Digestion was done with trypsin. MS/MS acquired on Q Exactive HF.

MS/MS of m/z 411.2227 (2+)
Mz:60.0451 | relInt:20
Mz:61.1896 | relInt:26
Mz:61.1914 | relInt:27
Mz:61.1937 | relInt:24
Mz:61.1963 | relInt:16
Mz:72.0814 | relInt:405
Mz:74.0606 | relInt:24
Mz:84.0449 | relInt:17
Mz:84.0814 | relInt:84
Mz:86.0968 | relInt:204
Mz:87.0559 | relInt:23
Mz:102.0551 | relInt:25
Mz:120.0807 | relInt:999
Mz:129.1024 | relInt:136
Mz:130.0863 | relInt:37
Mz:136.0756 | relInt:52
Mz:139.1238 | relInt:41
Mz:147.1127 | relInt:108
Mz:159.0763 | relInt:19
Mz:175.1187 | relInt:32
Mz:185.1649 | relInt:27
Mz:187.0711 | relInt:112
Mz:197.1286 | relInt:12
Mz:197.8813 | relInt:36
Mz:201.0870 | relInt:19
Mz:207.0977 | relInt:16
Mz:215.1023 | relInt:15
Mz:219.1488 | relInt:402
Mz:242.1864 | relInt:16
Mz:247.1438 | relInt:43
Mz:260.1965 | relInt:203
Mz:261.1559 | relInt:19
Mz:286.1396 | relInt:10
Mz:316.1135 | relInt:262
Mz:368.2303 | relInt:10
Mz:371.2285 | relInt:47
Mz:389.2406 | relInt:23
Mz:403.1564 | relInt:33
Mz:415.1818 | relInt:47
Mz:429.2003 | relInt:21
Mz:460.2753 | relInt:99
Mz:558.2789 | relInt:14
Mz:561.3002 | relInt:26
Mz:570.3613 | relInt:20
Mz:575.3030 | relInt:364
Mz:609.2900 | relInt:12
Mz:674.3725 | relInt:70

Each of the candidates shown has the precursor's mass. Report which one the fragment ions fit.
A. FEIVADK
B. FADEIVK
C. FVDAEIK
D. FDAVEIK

FVDAEIK (C).

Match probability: 0.99
Fragment annotation:
  72.0814 immonium V
  84.0449 immonium E-H2O
  84.0814 immonium K-NH3
  86.0968 immonium L/I
  102.0551 immonium E
  120.0807 immonium F
  129.1024 y1-H2O
  130.0863 y1-NH3
  147.1127 y1
  159.0763 internal DA-CO
  187.0711 internal DA
  201.0870 internal AE
  215.1023 internal VD
  219.1488 a2
  242.1864 y2-H2O
  247.1438 b2
  260.1965 y2
  286.1396 internal VDA
  316.1135 internal DAE
  371.2285 y3-H2O
  389.2406 y3
  415.1818 internal VDAE
  429.2003 internal DAEI
  460.2753 y4
  558.2789 y5-NH3
  575.3030 y5
  674.3725 y6